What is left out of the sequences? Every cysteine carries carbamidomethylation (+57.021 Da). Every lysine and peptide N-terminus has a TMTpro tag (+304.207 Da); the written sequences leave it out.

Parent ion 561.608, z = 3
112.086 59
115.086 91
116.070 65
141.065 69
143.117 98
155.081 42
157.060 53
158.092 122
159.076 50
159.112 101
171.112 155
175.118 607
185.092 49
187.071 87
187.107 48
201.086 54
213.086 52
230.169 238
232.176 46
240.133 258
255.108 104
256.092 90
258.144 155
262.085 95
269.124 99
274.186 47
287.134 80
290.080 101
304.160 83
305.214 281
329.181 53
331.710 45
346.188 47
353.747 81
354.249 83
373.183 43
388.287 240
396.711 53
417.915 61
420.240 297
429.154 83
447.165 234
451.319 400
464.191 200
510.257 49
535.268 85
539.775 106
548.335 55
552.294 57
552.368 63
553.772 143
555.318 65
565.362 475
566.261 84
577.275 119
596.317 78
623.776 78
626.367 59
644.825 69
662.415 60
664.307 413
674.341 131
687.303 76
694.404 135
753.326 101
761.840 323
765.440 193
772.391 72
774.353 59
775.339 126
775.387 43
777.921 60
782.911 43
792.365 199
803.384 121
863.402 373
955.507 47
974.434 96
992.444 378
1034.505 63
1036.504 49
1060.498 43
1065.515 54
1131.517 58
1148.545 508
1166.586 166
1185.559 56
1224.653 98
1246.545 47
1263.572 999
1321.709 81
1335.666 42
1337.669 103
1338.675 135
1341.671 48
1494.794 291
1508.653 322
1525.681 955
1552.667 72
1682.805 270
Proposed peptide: DDREAQSICER
Conf.: 99%
PTMs: only the fixed ones | Molecular formula: C60[13C]7H112N20[15N]2O26S | Monoisotopic mass: 1681.8014 Da | Share of listed intensity explained: 44% | Backbone bonds with an ion: 10 of 10 | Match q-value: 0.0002 | Observed mass: 1681.802 Da | Stretches of unproven order: none
Interpreted peaks: [(112.09, "imm. R-NH3"), (158.09, "y1-NH3"), (175.12, "y1"), (287.13, "y2-NH3"), (304.16, "y2"), (305.21, "cleaved tag"), (329.18, "internal QSI"), (346.19, "b3^2+"), (420.24, "b1"), (447.17, "y3-NH3"), (464.19, "y3"), (510.26, "b6^2+"), (535.27, "b2"), (553.77, "b7^2+"), (566.26, "y9-NH3^2+"), (577.28, "y4"), (623.78, "y10-NH3^2+"), (664.31, "y5"), (674.34, "b3-NH3"), (774.35, "y6-H2O"), (775.34, "y6-NH3"), (792.37, "y6"), (803.38, "b4-NH3"), (863.40, "y7"), (974.43, "y8-H2O"), (992.44, "y8"), (1131.52, "y9-NH3"), (1148.55, "y9"), (1246.55, "y10-NH3"), (1263.57, "y10"), (1682.81, "prec")]

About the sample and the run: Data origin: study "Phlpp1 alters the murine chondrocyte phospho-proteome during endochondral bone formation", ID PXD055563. Taxonomy: Mus musculus. Sample details: material: chondrocytes; extract: total protein (unenriched); fraction: 03. Protein cleavage by trypsin. Instrument for these spectra: Orbitrap Fusion Lumos.